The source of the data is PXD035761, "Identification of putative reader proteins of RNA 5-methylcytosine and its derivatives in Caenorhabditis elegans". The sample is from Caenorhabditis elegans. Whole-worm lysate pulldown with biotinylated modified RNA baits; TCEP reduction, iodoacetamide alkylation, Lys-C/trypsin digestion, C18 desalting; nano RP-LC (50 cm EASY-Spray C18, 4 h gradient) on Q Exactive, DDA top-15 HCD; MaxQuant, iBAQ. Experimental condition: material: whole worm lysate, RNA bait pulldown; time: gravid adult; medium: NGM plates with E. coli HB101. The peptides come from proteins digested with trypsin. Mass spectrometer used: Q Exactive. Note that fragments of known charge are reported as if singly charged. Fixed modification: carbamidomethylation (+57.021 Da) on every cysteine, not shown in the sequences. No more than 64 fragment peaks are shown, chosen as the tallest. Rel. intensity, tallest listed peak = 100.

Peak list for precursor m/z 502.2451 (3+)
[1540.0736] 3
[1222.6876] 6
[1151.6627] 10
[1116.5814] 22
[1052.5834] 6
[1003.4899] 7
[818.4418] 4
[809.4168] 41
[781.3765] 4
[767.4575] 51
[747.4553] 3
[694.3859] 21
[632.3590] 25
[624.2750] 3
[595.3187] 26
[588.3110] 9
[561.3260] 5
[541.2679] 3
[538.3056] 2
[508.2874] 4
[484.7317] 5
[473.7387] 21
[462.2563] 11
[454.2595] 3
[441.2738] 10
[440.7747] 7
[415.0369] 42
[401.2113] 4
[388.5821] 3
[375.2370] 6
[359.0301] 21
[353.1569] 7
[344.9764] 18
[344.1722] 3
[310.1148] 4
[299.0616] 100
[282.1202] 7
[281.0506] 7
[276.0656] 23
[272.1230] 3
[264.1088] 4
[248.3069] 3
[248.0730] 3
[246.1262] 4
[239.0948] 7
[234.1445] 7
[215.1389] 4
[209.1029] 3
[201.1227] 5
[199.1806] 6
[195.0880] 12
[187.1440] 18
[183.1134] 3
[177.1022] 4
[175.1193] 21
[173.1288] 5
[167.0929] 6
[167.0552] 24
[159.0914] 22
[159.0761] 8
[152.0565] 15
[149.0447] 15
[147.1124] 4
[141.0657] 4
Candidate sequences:
#1 DCILGHDVGYTVR (prob. 0.99)
Calculated mass: 1503.7140 Da
Share of listed intensity explained: 26%
Cleavages seen: 10 of 12
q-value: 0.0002
Source protein: Probable ATP-dependent RNA helicase DHX35 homolog (ddx-35, Q9BKQ8)
Position in protein: 148-160
Species: Caenorhabditis elegans
Measured neutral mass: 1503.713 Da
Peak annotations:
175.12: y1
248.07: a2
272.12: internal-DVG
276.07: b2
310.11: internal-GHD
375.24: y3
473.74: y8++
538.31: y4
595.32: y5
694.39: y6
809.42: y7
1003.49: y9
1116.58: y10